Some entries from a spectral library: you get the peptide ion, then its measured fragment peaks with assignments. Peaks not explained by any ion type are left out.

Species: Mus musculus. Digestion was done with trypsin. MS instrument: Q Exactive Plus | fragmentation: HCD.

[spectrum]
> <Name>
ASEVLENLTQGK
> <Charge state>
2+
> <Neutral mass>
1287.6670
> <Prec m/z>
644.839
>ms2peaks
moz = 101.071; ab = 26.1; ion = imm(Q)
moz = 102.055; ab = 51.4; ion = imm(E)
moz = 129.102; ab = 66.6; ion = y1-H2O
moz = 130.086; ab = 17.7; ion = y1-NH3
moz = 141.066; ab = 24.4; ion = b2-H2O
moz = 147.113; ab = 41.3; ion = y1
moz = 159.076; ab = 26.9; ion = b2
moz = 187.108; ab = 100.0; ion = y2-NH3
moz = 204.134; ab = 31.0; ion = y2
moz = 270.108; ab = 74.1; ion = b3-H2O
moz = 288.118; ab = 51.3; ion = b3
moz = 332.193; ab = 19.8; ion = y3
moz = 387.187; ab = 21.2; ion = b4
moz = 433.241; ab = 40.9; ion = y4
moz = 660.367; ab = 48.0; ion = y6
moz = 789.413; ab = 69.4; ion = y7
moz = 902.495; ab = 82.3; ion = y8
moz = 1001.569; ab = 28.9; ion = y9
Estimated probability: 0.99

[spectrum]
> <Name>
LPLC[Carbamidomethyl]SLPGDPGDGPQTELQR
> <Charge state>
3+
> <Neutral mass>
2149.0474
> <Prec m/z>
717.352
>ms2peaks
moz = 155.082; ab = 23.7; ion = int. PG
moz = 173.129; ab = 15.3; ion = int. SL-CO
moz = 175.119; ab = 80.0; ion = y1
moz = 183.149; ab = 32.6; ion = a2
moz = 201.123; ab = 27.6; ion = int. SL
moz = 211.144; ab = 39.2; ion = b2
moz = 213.087; ab = 13.8; ion = int. DP
moz = 226.119; ab = 26.6; ion = int. PQ
moz = 270.108; ab = 100.0; ion = int. PGD
moz = 303.178; ab = 23.4; ion = y2
moz = 327.131; ab = 26.2; ion = int. GDPG
moz = 327.163; ab = 9.7; ion = int. PQT
moz = 371.175; ab = 34.5; ion = int. PLC[Carbamidomethyl]
moz = 416.264; ab = 44.9; ion = y3
moz = 436.235; ab = 30.4; ion = y7++
moz = 484.261; ab = 15.3; ion = b4
moz = 545.303; ab = 45.8; ion = y4
moz = 553.275; ab = 35.7; ion = b5-H2O
moz = 571.290; ab = 31.4; ion = b5
moz = 590.295; ab = 21.0; ion = y11-H2O++
moz = 599.296; ab = 78.3; ion = y11++
moz = 646.350; ab = 93.8; ion = y5
moz = 656.379; ab = 40.9; ion = a6
moz = 666.366; ab = 31.6; ion = b6-H2O
moz = 684.374; ab = 67.1; ion = b6
moz = 774.413; ab = 34.2; ion = y6
moz = 871.461; ab = 85.2; ion = y7
moz = 928.482; ab = 90.1; ion = y8
moz = 953.473; ab = 95.1; ion = b9
moz = 1043.511; ab = 31.4; ion = y9
moz = 1082.530; ab = 15.6; ion = y10-H2O
moz = 1100.523; ab = 39.5; ion = y10
Estimated probability: 0.90

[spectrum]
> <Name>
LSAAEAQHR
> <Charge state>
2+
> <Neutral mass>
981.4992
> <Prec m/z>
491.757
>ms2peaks
moz = 84.045; ab = 44.8; ion = imm(E-H2O)
moz = 86.097; ab = 66.7; ion = imm(L/I)
moz = 101.072; ab = 10.2; ion = imm(Q)
moz = 102.056; ab = 68.4; ion = imm(E)
moz = 110.072; ab = 100.0; ion = imm(H)
moz = 112.087; ab = 8.0; ion = imm(R-NH3)
moz = 158.093; ab = 9.1; ion = y1-NH3
moz = 173.129; ab = 19.5; ion = a2
moz = 175.119; ab = 68.0; ion = y1
moz = 183.113; ab = 13.2; ion = b2-H2O
moz = 201.123; ab = 12.7; ion = b2
moz = 254.150; ab = 10.3; ion = b3-H2O
moz = 356.180; ab = 10.2; ion = y6++
moz = 435.214; ab = 8.4; ion = y8++
moz = 511.276; ab = 14.7; ion = y4
moz = 640.318; ab = 20.6; ion = y5
moz = 711.356; ab = 15.0; ion = y6
moz = 782.395; ab = 19.7; ion = y7
moz = 869.425; ab = 17.5; ion = y8
Estimated probability: 0.99

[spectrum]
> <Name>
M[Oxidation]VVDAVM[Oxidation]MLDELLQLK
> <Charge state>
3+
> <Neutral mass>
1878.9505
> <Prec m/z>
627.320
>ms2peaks
moz = 130.086; ab = 17.4; ion = y1-NH3
moz = 143.118; ab = 14.4; ion = int. AV-CO
moz = 147.113; ab = 22.6; ion = y1
moz = 171.113; ab = 19.4; ion = int. AV
moz = 219.116; ab = 31.9; ion = a2
moz = 229.118; ab = 11.1; ion = int. LD
moz = 242.150; ab = 14.7; ion = int. LQ
moz = 245.076; ab = 25.2; ion = int. DE
moz = 247.111; ab = 24.2; ion = b2
moz = 260.198; ab = 25.4; ion = y2
moz = 346.180; ab = 17.5; ion = b3
moz = 355.234; ab = 10.9; ion = int. LLQ
moz = 358.160; ab = 37.1; ion = int. LDE
moz = 370.245; ab = 18.2; ion = y3-H2O
moz = 371.227; ab = 22.8; ion = y3-NH3
moz = 388.255; ab = 29.9; ion = y3
moz = 433.172; ab = 22.7; ion = int. DAVM[Oxidation]
moz = 461.207; ab = 6.8; ion = b4
moz = 468.246; ab = 12.5; ion = b5-CH4SO
moz = 471.247; ab = 21.3; ion = int. LDEL
moz = 501.340; ab = 35.7; ion = y4
moz = 532.243; ab = 53.2; ion = b5
moz = 567.314; ab = 15.4; ion = b6-CH4SO
moz = 614.422; ab = 21.2; ion = y5
moz = 631.312; ab = 72.4; ion = b6
moz = 714.353; ab = 6.8; ion = b7-CH4SO
moz = 743.468; ab = 23.7; ion = y6
moz = 778.348; ab = 38.5; ion = b7
moz = 858.492; ab = 100.0; ion = y7
moz = 971.579; ab = 32.2; ion = y8
moz = 1102.626; ab = 25.9; ion = y9
Estimated probability: 0.90

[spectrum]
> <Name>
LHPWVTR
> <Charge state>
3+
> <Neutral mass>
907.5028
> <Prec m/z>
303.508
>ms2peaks
moz = 70.066; ab = 64.3; ion = imm(P)
moz = 72.081; ab = 100.0; ion = imm(V)
moz = 74.061; ab = 6.4; ion = imm(T)
moz = 86.097; ab = 94.6; ion = imm(L/I)
moz = 110.071; ab = 29.0; ion = imm(H)
moz = 112.087; ab = 5.0; ion = imm(R-NH3)
moz = 158.093; ab = 8.8; ion = y1-NH3
moz = 159.091; ab = 8.3; ion = imm(W)
moz = 175.119; ab = 47.2; ion = y1
moz = 201.123; ab = 7.8; ion = int. VT
moz = 223.155; ab = 16.7; ion = a2
moz = 235.118; ab = 31.9; ion = int. HP
moz = 251.150; ab = 58.2; ion = b2
moz = 256.144; ab = 15.6; ion = int. PW-CO
moz = 259.139; ab = 10.0; ion = y2-NH3
moz = 276.166; ab = 86.3; ion = y2
moz = 284.139; ab = 12.7; ion = int. PW
moz = 329.689; ab = 5.6; ion = y5++
moz = 348.203; ab = 11.5; ion = b3
moz = 375.235; ab = 28.8; ion = y3
moz = 389.209; ab = 5.6; ion = y6-H2O++
moz = 561.312; ab = 8.7; ion = y4
moz = 658.364; ab = 5.1; ion = y5
Estimated probability: 0.99

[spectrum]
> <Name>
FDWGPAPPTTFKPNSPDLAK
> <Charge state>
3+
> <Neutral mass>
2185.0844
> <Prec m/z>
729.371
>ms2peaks
moz = 155.081; ab = 2.8; ion = int. GP
moz = 159.091; ab = 54.8; ion = imm(W)
moz = 169.097; ab = 7.9; ion = int. PA
moz = 200.139; ab = 4.2; ion = y2-H2O
moz = 201.123; ab = 7.5; ion = y2-NH3
moz = 213.086; ab = 2.5; ion = int. PD
moz = 218.149; ab = 6.1; ion = y2
moz = 226.118; ab = 2.5; ion = int. GPA
moz = 235.107; ab = 5.9; ion = a2
moz = 263.103; ab = 10.3; ion = b2
moz = 331.233; ab = 7.0; ion = y3
moz = 359.135; ab = 2.8; ion = int. DWG
moz = 397.207; ab = 2.8; ion = int. PPTT
moz = 506.201; ab = 13.6; ion = b4
moz = 543.312; ab = 2.6; ion = y5
moz = 672.373; ab = 10.1; ion = int. PPTTFK
moz = 747.900; ab = 6.9; ion = y14-H2O++
moz = 756.905; ab = 100.0; ion = y14++
moz = 792.419; ab = 4.9; ion = y15++
moz = 840.952; ab = 6.6; ion = y16++
moz = 841.444; ab = 33.2; ion = y8
moz = 869.464; ab = 9.3; ion = y17++
moz = 869.967; ab = 15.6; ion = y17++ iso1
moz = 969.535; ab = 2.8; ion = y9
moz = 1116.603; ab = 2.6; ion = y10
moz = 1217.656; ab = 2.7; ion = y11
moz = 1415.752; ab = 12.3; ion = y13
moz = 1512.800; ab = 5.5; ion = y14
Estimated probability: 0.99